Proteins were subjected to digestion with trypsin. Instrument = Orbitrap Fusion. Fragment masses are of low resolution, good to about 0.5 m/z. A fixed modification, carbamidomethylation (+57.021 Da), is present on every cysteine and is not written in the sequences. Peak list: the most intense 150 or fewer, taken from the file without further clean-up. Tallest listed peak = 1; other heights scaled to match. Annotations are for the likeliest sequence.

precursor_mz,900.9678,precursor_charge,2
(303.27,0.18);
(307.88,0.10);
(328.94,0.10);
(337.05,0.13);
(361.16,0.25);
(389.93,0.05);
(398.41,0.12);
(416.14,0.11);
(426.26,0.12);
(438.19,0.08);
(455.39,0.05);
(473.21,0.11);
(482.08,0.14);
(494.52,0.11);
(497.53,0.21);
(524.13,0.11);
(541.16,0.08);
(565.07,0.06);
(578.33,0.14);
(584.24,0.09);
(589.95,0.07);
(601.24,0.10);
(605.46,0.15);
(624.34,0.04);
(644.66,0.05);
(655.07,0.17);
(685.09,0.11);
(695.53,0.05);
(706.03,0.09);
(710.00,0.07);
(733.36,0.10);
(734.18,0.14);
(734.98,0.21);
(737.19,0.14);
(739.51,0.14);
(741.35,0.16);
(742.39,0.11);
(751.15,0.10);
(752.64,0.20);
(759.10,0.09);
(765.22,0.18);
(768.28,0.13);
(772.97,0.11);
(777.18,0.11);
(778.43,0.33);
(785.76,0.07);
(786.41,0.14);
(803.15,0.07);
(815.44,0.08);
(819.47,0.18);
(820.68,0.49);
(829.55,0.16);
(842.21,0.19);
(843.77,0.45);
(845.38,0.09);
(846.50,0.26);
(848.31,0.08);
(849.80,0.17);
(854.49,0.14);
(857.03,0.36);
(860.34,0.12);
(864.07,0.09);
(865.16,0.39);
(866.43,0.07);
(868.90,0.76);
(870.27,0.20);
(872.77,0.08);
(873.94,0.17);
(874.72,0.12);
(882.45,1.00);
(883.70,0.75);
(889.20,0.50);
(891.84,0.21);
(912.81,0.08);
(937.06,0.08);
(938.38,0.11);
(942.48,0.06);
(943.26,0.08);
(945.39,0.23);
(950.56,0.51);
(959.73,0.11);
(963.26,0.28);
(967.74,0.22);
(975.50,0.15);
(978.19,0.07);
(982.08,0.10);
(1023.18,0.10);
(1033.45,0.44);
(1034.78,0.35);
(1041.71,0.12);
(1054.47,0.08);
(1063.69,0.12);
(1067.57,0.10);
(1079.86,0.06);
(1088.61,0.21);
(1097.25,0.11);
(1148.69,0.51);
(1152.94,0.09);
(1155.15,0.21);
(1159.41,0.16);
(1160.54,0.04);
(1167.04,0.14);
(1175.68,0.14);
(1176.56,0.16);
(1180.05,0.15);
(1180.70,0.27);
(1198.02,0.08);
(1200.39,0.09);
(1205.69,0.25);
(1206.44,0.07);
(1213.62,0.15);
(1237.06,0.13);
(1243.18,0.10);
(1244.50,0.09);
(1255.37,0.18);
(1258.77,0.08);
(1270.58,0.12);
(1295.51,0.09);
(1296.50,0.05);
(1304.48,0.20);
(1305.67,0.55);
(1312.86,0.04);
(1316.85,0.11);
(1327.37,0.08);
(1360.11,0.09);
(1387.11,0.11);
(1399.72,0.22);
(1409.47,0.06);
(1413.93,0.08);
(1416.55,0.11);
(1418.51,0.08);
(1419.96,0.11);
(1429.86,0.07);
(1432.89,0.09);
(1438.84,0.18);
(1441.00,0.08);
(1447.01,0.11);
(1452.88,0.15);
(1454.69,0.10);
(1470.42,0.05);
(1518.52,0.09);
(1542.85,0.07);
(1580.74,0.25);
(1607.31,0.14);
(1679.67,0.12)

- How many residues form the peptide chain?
  Residue count: 16.

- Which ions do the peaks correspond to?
  y2 361.16
y6 865.16
y8 1033.45
y9 1148.69
y10 1205.69
y11 1304.48
b4 398.41
b8 768.28
y3-NH3 473.21
b6-H2O 578.33
precursor-H2O^2+ 891.84

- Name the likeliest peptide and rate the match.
  IVANVVGDPALFDEWR 99%

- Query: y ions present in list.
  y2, y6, y8, y9, y10 and y11.

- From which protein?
  Aspartate aminotransferase (KP509_20G012700, A0A8T2SEZ2), residues 352 to 367.

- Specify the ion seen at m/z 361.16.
  Assignment for m/z 361.16: y2, i.e. the last 2 residues (WR), charge 1+.

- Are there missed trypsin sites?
  No missed cleavages.